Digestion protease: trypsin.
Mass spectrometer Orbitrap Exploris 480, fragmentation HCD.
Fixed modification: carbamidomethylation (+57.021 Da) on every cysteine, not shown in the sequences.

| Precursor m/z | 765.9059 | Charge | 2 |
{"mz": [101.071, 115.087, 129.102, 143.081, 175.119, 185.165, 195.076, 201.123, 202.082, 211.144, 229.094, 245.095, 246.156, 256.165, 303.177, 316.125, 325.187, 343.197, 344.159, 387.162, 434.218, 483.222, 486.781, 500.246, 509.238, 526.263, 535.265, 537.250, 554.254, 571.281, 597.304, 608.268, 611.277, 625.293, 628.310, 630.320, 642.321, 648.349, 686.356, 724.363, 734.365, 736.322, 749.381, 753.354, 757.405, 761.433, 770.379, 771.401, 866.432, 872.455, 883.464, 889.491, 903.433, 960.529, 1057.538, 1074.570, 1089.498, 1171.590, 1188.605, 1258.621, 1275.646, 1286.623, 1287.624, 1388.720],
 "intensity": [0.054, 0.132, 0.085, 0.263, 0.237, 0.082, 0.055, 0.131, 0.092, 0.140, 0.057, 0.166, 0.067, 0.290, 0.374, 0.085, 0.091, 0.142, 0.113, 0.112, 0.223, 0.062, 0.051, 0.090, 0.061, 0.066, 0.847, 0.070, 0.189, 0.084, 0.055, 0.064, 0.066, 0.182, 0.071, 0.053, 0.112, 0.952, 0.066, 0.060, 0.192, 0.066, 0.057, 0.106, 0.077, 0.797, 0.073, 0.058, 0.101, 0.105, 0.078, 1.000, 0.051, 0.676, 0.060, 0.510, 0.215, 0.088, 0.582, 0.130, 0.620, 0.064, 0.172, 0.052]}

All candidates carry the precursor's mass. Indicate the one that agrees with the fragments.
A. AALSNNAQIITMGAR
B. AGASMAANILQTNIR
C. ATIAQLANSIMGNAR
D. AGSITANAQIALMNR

AALSNNAQIITMGAR, choice A. b and y ions matched: 20 for A, 1 for B, 2 for C and 2 for D.

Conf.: high, 99%
Peak assignments: 889.491 y8 | 648.349 y6 | 535.265 y5 | 761.433 y7 | 960.529 y9 | 1275.646 y12 | 1188.605 y11 | 1074.570 y10 | 303.177 y3 | 256.165 b3 | 143.081 b2 | 175.119 y1 | 434.218 y4 | 554.254 b6-NH3 | 625.293 b7-NH3 | 343.197 b4 | 115.087 a2 | 201.123 int LS | 1258.621 y12-NH3 | 387.162 int SNNA | 642.321 b7 | 753.354 b8-NH3 | 866.432 b9-NH3 | 202.082 int SN | 325.187 b4-H2O | 1171.590 y11-NH3 | 316.125 int SNN | 571.281 b6 | 883.464 b9 | 770.379 b8 | 246.156 y2 | 686.356 y13-NH3 2+ | 1057.538 y10-NH3 | 229.094 int NN | 101.071 immonium Q | 1388.720 y13